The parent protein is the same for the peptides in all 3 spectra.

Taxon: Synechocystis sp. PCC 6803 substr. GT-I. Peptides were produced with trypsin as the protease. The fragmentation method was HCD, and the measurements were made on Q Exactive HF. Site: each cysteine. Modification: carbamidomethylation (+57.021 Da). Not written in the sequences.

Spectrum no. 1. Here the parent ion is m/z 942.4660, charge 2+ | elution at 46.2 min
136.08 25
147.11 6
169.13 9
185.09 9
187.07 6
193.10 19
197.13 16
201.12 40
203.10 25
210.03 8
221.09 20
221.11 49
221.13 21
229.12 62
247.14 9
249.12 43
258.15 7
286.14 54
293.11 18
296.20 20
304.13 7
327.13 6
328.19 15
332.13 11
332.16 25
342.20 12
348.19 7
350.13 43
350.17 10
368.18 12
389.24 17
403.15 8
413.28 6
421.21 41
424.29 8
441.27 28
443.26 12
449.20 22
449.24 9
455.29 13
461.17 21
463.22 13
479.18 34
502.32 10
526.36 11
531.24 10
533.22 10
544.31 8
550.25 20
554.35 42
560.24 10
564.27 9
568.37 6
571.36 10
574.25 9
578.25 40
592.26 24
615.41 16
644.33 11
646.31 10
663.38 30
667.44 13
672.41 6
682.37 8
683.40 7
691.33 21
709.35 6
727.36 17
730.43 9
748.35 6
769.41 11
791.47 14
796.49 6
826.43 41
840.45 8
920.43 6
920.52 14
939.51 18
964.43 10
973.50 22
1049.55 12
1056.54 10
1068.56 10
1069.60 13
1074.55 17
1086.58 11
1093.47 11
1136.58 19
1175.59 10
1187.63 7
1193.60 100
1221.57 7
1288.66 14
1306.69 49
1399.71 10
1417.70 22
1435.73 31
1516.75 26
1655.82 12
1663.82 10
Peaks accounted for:
1193.60,y11
229.12,b2
286.14,b3
221.11,y2
1306.69,y12
350.13,int EGY
249.12,int FT
421.21,a4
578.25,b5
201.12,a2
479.18,int EGYE
1435.73,y13
1516.75,b14
136.08,imm. Y
203.10,y2-H2O
1417.70,b13
449.20,b4
691.33,b6
221.13,int FT-CO
550.25,a5
221.09,int GY
296.20,int PVV
193.10,int GY-CO
1136.58,y10
293.11,int YE
197.13,int PV
791.47,y7
463.22,int GYEI
1655.82,y15
443.26,int PVVF
1049.55,y9
368.18,y3
332.13,int EGY-H2O
1093.47,b10
350.17,y3-H2O
1175.59,y11-H2O
1663.82,b15
560.24,b5-H2O
964.43,b9
247.14,int VF
169.13,int PV-CO
449.24,y4-H2O
403.15,int GSEE
424.29,int KPVV
544.31,int PVVFT
258.15,a3
1221.57,b11
348.19,int VFT
748.35,b7
187.07,int EG
709.35,b13^2+
Hits:
1. VEGYEIGSEEKPVVFTT - 0.99

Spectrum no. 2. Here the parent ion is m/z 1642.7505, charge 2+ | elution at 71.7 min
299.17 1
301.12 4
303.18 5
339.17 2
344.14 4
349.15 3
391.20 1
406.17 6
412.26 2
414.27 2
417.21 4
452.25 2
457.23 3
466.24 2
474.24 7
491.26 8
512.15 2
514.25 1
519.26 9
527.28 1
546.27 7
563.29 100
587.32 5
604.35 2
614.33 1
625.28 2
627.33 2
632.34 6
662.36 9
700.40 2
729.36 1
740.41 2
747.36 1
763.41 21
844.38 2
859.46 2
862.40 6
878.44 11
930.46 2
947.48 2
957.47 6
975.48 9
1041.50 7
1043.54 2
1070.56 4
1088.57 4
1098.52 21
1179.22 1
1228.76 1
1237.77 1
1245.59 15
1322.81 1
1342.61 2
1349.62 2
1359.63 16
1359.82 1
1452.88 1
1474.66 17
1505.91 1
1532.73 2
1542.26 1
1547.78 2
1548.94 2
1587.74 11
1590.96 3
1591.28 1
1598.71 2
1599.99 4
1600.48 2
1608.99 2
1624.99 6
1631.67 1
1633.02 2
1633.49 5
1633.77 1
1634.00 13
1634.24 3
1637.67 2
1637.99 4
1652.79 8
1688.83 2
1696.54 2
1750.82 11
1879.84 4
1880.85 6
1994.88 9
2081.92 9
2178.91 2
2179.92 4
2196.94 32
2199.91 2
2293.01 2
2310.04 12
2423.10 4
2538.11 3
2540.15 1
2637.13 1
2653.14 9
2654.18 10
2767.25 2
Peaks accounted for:
563.29,y4
2196.94,y18
1098.52,y9
763.41,y6
1474.66,y12
1359.63,y11
1245.59,y10
2310.04,y19
1587.74,y13
1750.82,y14
878.44,y7
2653.14,y22
2081.92,y17
662.36,y5
975.48,b9
519.26,b5
1994.88,y16
491.26,a5
546.27,y4-NH3
1041.50,y8
862.40,b8
1880.85,y15 isotope
957.47,b9-H2O
406.17,b4
632.34,b6
303.18,y2
2179.92,y18-NH3
1879.84,y15
344.14,int IDD
2423.10,y20
1088.57,b10
1070.56,b10-H2O
2538.11,y21
457.23,int LIDD
349.15,b3
1634.24,p-NH3^2+
1532.73,y26^2+
604.35,a6
2178.91,y18-H2O
947.48,a9
844.38,b8-H2O
466.24,y3
1342.61,y11-NH3
412.26,int QGLI
2293.01,y19-NH3
747.36,b7
299.17,int QGL
614.33,b6-H2O
729.36,b7-H2O
Hits:
1. GYQGLIDDLLN[Deamidated]SDEYLN[Deamidated]NFGYDTVPYQR - 0.98

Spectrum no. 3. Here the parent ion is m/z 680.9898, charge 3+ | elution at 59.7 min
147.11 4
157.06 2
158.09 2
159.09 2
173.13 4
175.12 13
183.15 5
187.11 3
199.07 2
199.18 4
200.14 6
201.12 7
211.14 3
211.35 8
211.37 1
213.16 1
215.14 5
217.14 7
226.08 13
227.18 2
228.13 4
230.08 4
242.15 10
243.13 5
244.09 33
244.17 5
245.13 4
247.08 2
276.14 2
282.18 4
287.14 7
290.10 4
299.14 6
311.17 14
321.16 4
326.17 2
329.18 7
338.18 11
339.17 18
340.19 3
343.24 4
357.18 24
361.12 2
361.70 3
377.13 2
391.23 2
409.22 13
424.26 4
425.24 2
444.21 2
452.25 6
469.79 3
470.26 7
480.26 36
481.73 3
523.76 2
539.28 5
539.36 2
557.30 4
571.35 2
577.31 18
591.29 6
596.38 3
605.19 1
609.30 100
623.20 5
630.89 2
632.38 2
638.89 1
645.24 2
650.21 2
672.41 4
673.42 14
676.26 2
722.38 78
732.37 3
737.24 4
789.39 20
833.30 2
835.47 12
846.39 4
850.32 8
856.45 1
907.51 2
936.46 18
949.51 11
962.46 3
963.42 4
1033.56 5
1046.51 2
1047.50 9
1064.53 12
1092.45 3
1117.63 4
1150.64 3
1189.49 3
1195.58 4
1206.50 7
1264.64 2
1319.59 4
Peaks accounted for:
609.30,y5
722.38,y6
480.26,y4
244.09,b2
357.18,b3
339.17,b3-H2O
175.12,y1
226.08,b2-H2O
409.22,y3
835.47,y7
1064.53,y9
338.18,y2
949.51,y8
470.26,b4
1206.50,b11
329.18,a3
201.12,int LS
452.25,b4-H2O
200.14,int NI-CO
591.29,y5-H2O
243.13,int IE
539.28,b5-H2O
215.14,int IE-CO
846.39,b8
199.18,int IL-CO
173.13,int LS-CO
1319.59,b12
228.13,int NI
557.30,b5
1195.58,y10
290.10,int SSD
321.16,y2-NH3
230.08,int DN
1092.45,b10
361.70,y6^2+
377.13,int SSSD
247.08,int DM
361.12,int MDN
227.18,int IL
158.09,y1-NH3
Hits:
1. ENILSSSDMDNLIEAAYR - 0.99

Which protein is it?
Phycobilisome rod-core linker polypeptide CpcG (cpcG, P73093).

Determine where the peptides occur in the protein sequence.
VEGYEIGSEEKPVVFTT (17-33), ENILSSSDMDNLIEAAYR (34-51), GYQGLIDDLLNSDEYLNNFGYDTVPYQR (133-160).

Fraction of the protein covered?
The peptides include 63 of the 249 residues of the protein (25%).